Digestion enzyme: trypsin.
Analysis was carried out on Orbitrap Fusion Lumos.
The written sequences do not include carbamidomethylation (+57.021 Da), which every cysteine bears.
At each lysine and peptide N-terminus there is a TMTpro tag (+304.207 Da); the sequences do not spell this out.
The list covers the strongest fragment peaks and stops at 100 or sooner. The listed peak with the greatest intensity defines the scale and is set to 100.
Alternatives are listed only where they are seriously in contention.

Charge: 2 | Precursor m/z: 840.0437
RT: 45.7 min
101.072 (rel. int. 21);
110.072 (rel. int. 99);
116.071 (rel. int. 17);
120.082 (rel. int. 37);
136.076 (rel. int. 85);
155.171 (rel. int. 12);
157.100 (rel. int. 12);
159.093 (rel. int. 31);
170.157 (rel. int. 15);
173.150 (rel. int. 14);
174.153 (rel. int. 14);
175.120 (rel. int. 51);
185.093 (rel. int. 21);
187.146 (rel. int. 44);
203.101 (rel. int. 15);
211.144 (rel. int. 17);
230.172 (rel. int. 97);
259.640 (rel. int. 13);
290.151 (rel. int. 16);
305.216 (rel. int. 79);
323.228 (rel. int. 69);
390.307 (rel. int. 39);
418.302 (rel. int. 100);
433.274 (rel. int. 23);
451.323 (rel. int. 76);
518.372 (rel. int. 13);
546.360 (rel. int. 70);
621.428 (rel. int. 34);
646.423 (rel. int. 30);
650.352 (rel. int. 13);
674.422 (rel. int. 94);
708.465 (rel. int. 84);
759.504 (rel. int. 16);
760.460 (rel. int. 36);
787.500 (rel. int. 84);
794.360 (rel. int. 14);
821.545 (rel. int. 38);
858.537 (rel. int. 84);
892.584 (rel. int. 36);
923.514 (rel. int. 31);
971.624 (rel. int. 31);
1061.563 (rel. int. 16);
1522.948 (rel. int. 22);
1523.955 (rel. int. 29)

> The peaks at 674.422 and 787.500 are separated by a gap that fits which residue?
The spacing comes out at 113.078. That corresponds to leucine or isoleucine (L/I), residue mass 113.084.

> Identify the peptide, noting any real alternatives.
#1 IQQLAISGLK (99%)

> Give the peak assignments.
{"418.302": "b1", "674.422": "b3", "787.500": "b4", "858.537": "b5", "708.465": "y4", "305.216": "intact tag", "451.323": "y1", "546.360": "b2", "390.307": "a1", "821.545": "y5", "892.584": "y6", "621.428": "y3", "971.624": "b6", "646.423": "a3", "101.072": "Imm-Q", "759.504": "a4"}

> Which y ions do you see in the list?
y1, y3, y4, y5 and y6.

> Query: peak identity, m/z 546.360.
The peak at m/z 546.360 comes from b2, that is, the first 2 residues (IQ), charge 1+.